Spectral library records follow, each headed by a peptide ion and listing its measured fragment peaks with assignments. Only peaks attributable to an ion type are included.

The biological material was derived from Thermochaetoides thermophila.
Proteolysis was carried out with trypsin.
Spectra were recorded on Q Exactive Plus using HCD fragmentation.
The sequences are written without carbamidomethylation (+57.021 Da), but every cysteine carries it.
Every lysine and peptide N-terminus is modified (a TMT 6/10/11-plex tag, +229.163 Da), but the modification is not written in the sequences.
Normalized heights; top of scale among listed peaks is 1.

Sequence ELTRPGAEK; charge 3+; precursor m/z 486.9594
BEGIN PEAKS
112.09  0.083 <immonium R-NH3>
230.17  0.784 <whole tag>
331.22  0.068 <a(1)>
359.21  0.238 <b(1)>
365.23  0.494 <b(4)^2>
365.72  0.373 <y(5)^2>
376.27  0.429 <y(1)>
435.25  0.081 <y(6)-NH3^2>
472.30  0.827 <b(2)>
480.96  0.239 <prec-H2O^3>
494.29  0.079 <y(7)^2>
505.32  0.374 <y(2)>
542.30  0.083 <b(8)^2>
550.83  0.283 <y(8)^2>
573.34  0.204 <b(3)>
576.35  0.221 <y(3)>
633.38  0.375 <y(4)>
712.42  0.445 <b(4)-NH3>
730.43  1.000 <y(5)>
866.49  0.144 <b(6)-NH3>
END PEAKS
Confidence: 99%

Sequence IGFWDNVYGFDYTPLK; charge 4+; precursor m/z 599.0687
BEGIN PEAKS
120.08  0.169 <immonium F>
136.08  0.421 <immonium Y>
159.09  0.110 <immonium W>
177.10  0.033 <int GF-CO>
205.10  0.034 <int GF>
221.09  0.045 <int YG>
230.08  0.058 <int DN>
230.17  0.064 <whole tag>
263.10  0.029 <int FD>
265.12  0.027 <int YT>
293.71  0.324 <y(3)^2>
302.11  0.028 <int WD>
320.12  0.073 <int GFD>
343.25  0.035 <b(1)>
368.16  0.022 <int YGF>
376.27  0.443 <y(1)>
380.14  0.028 <int DYT>
400.28  0.070 <b(2)>
416.15  0.023 <int WDN>
416.76  0.019 <y(5)-H2O^2>
483.19  0.111 <int YGFD>
489.36  0.299 <y(2)>
519.35  0.054 <a(3)>
547.34  0.312 <b(3)>
576.32  0.019 <y(8)-H2O^2>
586.41  1.000 <y(3)>
687.46  0.120 <y(4)>
705.43  0.037 <a(4)>
733.42  0.140 <b(4)>
848.45  0.337 <b(5)>
934.49  0.046 <a(6)>
962.49  0.502 <b(6)>
965.55  0.030 <y(6)>
1033.57  0.053 <a(7)>
1044.53  0.021 <b(7)-NH3>
1061.56  0.197 <b(7)>
1224.62  0.043 <b(8)>
1264.62  0.020 <b(9)-NH3>
1281.64  0.042 <b(9)>
1543.74  0.026 <b(11)>
1544.75  0.033 <b(11) 13C>
END PEAKS
Confidence: 99%

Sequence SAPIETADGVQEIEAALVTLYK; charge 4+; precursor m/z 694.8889
BEGIN PEAKS
102.05  0.054 <immonium E>
136.07  0.072 <immonium Y>
230.17  0.090 <whole tag>
258.11  0.090 <int QE>
376.27  0.384 <y(1)>
388.24  0.167 <b(2)>
539.34  1.000 <y(2)>
570.38  0.046 <a(4)>
598.37  0.314 <b(4)>
652.42  0.255 <y(3)>
727.42  0.397 <b(5)>
753.47  0.460 <y(4)>
810.45  0.093 <b(6)-H2O>
828.46  0.122 <b(6)>
852.54  0.161 <y(5)>
899.50  0.093 <b(7)>
965.62  0.080 <y(6)>
1014.53  0.113 <b(8)>
1036.66  0.073 <y(7)>
1071.55  0.167 <b(9)>
1170.62  0.153 <b(10)>
END PEAKS
Confidence: 99%

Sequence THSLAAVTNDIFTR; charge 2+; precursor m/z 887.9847
BEGIN PEAKS
110.07  0.208 <immonium H>
175.12  0.345 <y(1)>
230.17  0.735 <whole tag>
259.14  0.108 <y(2)-NH3>
303.22  0.190 <a(1)>
331.12  0.075 <int TND>
331.22  0.491 <b(1)>
406.21  0.117 <y(3)-NH3>
423.23  0.134 <y(3)>
440.28  0.135 <a(2)>
468.28  0.322 <b(2)>
496.79  0.076 <b(8)-H2O^2>
527.31  0.117 <a(3)>
536.32  1.000 <y(4)>
555.31  0.512 <b(3)>
620.33  0.289 <b(10)^2>
640.40  0.139 <a(4)>
668.39  0.389 <b(4)>
713.87  0.077 <y(13)-H2O^2>
739.43  0.434 <b(5)>
810.47  0.458 <b(6)>
866.44  0.294 <y(7)>
878.98  0.502 <prec-H2O^2>
879.48  0.619 <prec-H2O^2 13C>
909.53  0.258 <b(7)>
965.51  0.236 <y(8)>
1036.54  0.547 <y(9)>
1107.58  0.608 <y(10)>
1220.66  0.349 <y(11)>
1239.65  0.484 <b(10)>
1307.69  0.743 <y(12)>
1444.75  0.482 <y(13)>
END PEAKS
Confidence: 99%

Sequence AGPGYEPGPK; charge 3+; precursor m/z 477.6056
BEGIN PEAKS
102.05  0.105 <immonium E>
136.08  0.606 <immonium Y>
155.08  0.214 <int GP>
230.17  0.269 <whole tag>
237.17  0.423 <y(2)^2>
265.68  0.055 <y(3)^2>
273.21  0.047 <a(1)>
293.11  0.028 <int YE>
301.21  0.120 <b(1)>
314.20  0.429 <y(4)^2>
330.23  0.019 <a(2)>
358.23  0.223 <b(2)>
376.27  0.388 <y(1)>
455.28  0.018 <b(3)>
471.60  0.018 <prec-H2O^3>
473.33  0.837 <y(2)>
484.31  0.082 <a(4)>
512.30  0.996 <b(4)>
530.35  1.000 <y(3)>
627.40  0.882 <y(4)>
647.37  0.671 <a(5)>
675.37  0.712 <b(5)>
738.43  0.061 <y(5)-H2O>
776.41  0.360 <a(6)>
804.41  0.665 <b(6)>
958.48  0.016 <b(8)>
END PEAKS
Confidence: 99%

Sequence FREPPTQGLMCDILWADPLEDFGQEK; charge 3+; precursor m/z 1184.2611
BEGIN PEAKS
159.09  0.085 <immonium W>
183.15  0.048 <int PL-CO>
211.14  0.037 <int PL>
230.17  0.092 <whole tag>
300.17  0.022 <int LW>
340.19  0.036 <int PLE>
373.15  0.022 <int WAD>
376.27  0.129 <y(1)>
455.21  0.057 <int DPLE>
505.32  0.109 <y(2)>
533.34  0.028 <b(2)>
571.81  0.047 <b(8)^2>
628.35  0.052 <b(9)^2>
633.37  0.058 <y(3)>
634.39  0.037 <a(3)>
645.36  0.022 <b(3)-NH3>
646.34  0.072 <y(9)^2>
662.38  0.091 <b(3)>
690.40  0.192 <y(4)>
693.87  0.046 <b(10)^2>
773.89  0.035 <b(11)^2>
822.89  0.038 <b(12)-NH3^2>
831.40  1.000 <b(12)^2>
837.47  0.220 <y(5)>
887.94  0.360 <b(13)^2>
944.48  0.343 <b(14)^2>
952.49  0.171 <y(6)>
1037.53  0.065 <b(15)^2>
1038.03  0.107 <b(15)^2 13C>
1063.52  0.027 <y(7)-H2O>
1073.04  0.045 <b(16)^2>
1081.53  0.132 <y(7)>
1085.60  0.027 <b(7)>
1130.55  0.165 <b(17)^2>
1131.06  0.291 <b(17)^2 13C>
1194.62  0.042 <y(8)>
1255.70  0.025 <b(9)>
1291.67  0.351 <y(9)>
1406.70  0.093 <y(10)>
1477.74  0.085 <y(11)>
1661.79  0.029 <b(12)>
1663.81  0.050 <y(12)>
END PEAKS
Confidence: 99%